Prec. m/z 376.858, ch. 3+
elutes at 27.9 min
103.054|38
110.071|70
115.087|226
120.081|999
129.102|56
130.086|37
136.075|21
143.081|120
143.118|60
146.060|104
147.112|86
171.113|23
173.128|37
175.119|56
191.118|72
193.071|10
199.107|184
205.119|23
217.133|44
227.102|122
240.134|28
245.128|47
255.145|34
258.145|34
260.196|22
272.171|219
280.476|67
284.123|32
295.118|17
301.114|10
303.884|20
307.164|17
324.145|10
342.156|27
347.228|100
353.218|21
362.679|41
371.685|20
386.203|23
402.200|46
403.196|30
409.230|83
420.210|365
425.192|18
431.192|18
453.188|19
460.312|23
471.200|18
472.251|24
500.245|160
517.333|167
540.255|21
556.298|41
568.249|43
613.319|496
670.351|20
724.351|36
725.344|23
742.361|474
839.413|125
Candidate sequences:
1) AAFPEGFHPR, secure
PTMs: none
Matched intensity: 75%
Bond coverage: 8 of 9
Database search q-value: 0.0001
Organism: Homo sapiens
Neutral mass: 1127.552 Da
Stretches of unproven order: none
Identified fragments: immonium H 110.071, a2 115.087, immonium F 120.081, b2 143.081, y1 175.119, internal-PE-28 199.107, y3^2 205.119, internal-FP-28 217.133, internal-PE 227.102, internal-FP 245.128, y2-17 255.145, y2 272.171, y7^3 280.476, internal-PEG 284.123, y5^2 307.164, internal-GFH 342.156, y6-18^2 362.679, y6^2 371.685, y3 409.230, y7^2 420.210, internal-FPEG 431.192, internal-EGFH 471.200, y4 556.298, internal-PEGFH 568.249, y5 613.319, y6-18 724.351, y6 742.361, y7 839.413
Probably mixed in: KADAGGLGISIK, 3+, precursor 377.22. Ions: y1 147.112, y2 260.196, y3 347.228, b4 386.203, y4 460.312, b6 500.245, y5 517.333, b8 670.351

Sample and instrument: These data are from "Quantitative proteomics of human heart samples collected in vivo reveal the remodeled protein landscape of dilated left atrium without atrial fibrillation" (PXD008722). Source species: Homo sapiens. Sample conditions: material: right atrium biopsy; clinical group: mitral valve regurgitation; fraction: 2. The digesting enzyme was trypsin. The fragmentation method was HCD, and the measurements were made on Q Exactive.